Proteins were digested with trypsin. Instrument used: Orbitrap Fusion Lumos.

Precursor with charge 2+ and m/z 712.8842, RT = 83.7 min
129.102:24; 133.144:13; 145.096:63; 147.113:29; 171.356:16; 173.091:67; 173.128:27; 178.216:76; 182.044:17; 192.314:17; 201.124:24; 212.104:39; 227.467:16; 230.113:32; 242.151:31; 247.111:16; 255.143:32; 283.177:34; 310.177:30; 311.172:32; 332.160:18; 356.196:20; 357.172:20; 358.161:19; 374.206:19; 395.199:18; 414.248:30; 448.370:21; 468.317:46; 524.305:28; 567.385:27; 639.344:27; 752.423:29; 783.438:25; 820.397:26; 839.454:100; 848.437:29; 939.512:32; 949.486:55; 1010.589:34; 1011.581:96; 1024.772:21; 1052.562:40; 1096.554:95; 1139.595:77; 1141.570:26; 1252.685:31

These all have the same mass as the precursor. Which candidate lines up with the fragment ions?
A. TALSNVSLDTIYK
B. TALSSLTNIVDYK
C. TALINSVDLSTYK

The answer is TALSNVSLDTIYK, option A. b and y ions with a match: 10 for A, 6 for B and 5 for C.

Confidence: confident
Assigned peaks:
129.10	y1-H2O
145.10	a2
147.11	y1
173.09	b2
310.18	y2
524.31	y4
639.34	y5
752.42	y6
839.45	y7
1052.56	y9
1139.60	y10
1252.69	y11